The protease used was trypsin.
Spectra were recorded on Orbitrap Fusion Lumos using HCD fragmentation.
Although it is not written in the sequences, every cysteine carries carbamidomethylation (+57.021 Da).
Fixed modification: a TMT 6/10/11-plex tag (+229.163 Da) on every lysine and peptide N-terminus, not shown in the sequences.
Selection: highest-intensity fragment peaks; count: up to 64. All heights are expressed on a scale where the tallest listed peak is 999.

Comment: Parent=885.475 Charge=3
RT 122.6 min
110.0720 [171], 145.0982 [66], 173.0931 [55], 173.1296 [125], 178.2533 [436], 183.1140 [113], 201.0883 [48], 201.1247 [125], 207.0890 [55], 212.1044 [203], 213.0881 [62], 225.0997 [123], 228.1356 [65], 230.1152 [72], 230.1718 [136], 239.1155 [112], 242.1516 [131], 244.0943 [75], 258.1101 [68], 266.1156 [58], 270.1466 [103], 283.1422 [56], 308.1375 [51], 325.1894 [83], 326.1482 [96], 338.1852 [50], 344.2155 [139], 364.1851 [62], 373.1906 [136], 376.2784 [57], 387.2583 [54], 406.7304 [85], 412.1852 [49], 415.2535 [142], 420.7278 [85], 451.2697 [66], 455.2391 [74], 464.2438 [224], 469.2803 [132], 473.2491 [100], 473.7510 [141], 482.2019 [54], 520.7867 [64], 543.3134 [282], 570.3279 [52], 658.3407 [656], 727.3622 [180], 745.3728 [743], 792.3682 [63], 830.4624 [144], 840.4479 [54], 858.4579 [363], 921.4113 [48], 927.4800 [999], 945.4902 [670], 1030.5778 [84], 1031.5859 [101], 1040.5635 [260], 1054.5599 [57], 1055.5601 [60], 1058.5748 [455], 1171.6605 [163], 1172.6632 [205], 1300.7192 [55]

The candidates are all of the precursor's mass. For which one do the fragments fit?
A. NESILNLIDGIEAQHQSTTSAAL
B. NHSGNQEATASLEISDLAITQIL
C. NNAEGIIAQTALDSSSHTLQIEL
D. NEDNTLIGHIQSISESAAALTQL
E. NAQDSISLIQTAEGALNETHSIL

E, which is NAQDSISLIQTAEGALNETHSIL. Matched b and y ions by option: 2 for A, 1 for B, 2 for C, 2 for D and 12 for E.

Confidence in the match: 99%
Assignments: 110.0720 is Imm-H | 145.0982 is int(TA-CO) | 173.0931 is int(TA) | 173.1296 is int(SI-CO) | 183.1140 is int(SI-H2O) | 201.0883 is int(AE) | 201.1247 is int(SI) | 207.0890 is int(HS-H2O) | 212.1044 is int(QT-H2O) | 225.0997 is int(HS) | 228.1356 is int(LN) | 230.1152 is int(QT) | 230.1718 is cleaved tag | 239.1155 is int(TH) | 242.1516 is int(IQ) | 244.0943 is int(QD) | 258.1101 is int(AEG) | 308.1375 is int(THS-H2O) | 326.1482 is int(THS) | 338.1852 is int(HSI) | 344.2155 is b1 | 387.2583 is a2 | 415.2535 is b2 | 451.2697 is y4-H2O | 455.2391 is y8-NH3++ | 469.2803 is y4 | 482.2019 is int(NETH) | 543.3134 is b3 | 570.3279 is y5 | 658.3407 is b4 | 727.3622 is b5-H2O | 745.3728 is b5 | 830.4624 is a6 | 840.4479 is b6-H2O | 858.4579 is b6 | 927.4800 is b7-H2O | 945.4902 is b7 | 1030.5778 is a8 | 1031.5859 is a8 iso1 | 1040.5635 is b8-H2O | 1054.5599 is y10 | 1055.5601 is y10 iso1 | 1058.5748 is b8 | 1171.6605 is b9 | 1172.6632 is b9 iso1